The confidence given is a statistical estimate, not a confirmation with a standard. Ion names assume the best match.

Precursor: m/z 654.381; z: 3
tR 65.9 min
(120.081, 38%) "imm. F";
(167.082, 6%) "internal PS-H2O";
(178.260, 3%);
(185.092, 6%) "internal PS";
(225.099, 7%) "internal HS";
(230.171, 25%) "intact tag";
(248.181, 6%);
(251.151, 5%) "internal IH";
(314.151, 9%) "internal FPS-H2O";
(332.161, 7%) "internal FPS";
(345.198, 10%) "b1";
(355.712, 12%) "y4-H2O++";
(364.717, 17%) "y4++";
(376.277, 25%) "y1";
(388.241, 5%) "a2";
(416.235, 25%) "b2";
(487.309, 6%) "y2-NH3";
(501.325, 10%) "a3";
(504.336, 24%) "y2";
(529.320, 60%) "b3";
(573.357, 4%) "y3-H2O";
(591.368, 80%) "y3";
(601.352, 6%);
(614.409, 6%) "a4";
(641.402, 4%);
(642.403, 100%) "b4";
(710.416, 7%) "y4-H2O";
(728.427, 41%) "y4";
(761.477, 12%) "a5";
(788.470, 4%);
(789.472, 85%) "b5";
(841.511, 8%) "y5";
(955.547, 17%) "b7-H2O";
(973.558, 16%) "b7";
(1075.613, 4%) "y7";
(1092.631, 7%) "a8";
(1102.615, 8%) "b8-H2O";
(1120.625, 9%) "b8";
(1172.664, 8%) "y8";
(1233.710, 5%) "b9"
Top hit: [TMT6plex]-DAILFPSFIHSQK[TMT6plex]
Probability correct: 70%
Close rivals: [TMT6plex]-DALLFPSFIHSQK[TMT6plex], probability 30%
Mass alone cannot separate the I and L versions.
Precursor neutral mass: 1960.121 Da

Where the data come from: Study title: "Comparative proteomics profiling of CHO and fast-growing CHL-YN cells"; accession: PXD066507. Species sampled: Cricetulus griseus. Conditions of this sample: tmt channels: CHO-K1-IgG cells, CHL-YN-IgG cells, lung tissue (triplicates); fraction: 24. The sample was digested using trypsin. The spectra come from Orbitrap Fusion Lumos, and fragmentation was by HCD.